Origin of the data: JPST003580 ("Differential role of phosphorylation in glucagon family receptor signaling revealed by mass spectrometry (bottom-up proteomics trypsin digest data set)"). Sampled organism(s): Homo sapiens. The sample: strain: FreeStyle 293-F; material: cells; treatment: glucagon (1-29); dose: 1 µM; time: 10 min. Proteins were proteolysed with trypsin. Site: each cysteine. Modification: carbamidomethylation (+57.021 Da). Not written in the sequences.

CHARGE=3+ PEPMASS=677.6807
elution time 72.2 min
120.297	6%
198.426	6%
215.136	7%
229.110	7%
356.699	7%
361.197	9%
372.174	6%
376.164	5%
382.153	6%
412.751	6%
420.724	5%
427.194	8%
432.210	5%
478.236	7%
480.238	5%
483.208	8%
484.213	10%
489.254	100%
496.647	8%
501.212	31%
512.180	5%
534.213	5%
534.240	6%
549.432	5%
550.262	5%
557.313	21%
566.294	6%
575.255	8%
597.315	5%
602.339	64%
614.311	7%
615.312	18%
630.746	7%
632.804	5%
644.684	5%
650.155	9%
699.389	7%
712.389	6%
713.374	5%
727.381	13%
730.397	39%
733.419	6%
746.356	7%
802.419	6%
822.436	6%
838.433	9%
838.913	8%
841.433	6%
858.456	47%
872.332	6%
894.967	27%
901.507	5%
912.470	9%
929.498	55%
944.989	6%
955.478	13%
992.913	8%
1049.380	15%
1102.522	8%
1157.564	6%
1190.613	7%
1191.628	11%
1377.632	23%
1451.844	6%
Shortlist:
1) EIEELLNNFAQQIGAWR | secure, 99%
Formula: C91H139N25O28
Calculated mass: 2030.0221 Da
Matched intensity: 58%
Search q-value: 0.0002
Protein match: Exportin-6 (XPO6, Q96QU8)
Position in protein: 30-46
Organism: Homo sapiens
Neutral mass: 2030.020 Da
Interpreted peaks:
ion	m/z
y2	361.197
y4	489.254
y5	602.339
y6	730.397
y7	858.456
y8	929.498
y10	1190.613
y15²⁺	894.967
b3	372.174
b4	501.212
b5	614.311
b6	727.381
b7	841.433
b8	955.478
b9	1102.522
y6-NH3	713.374
y8-NH3	912.470
b4-H2O	483.208
a2	215.136
a6	699.389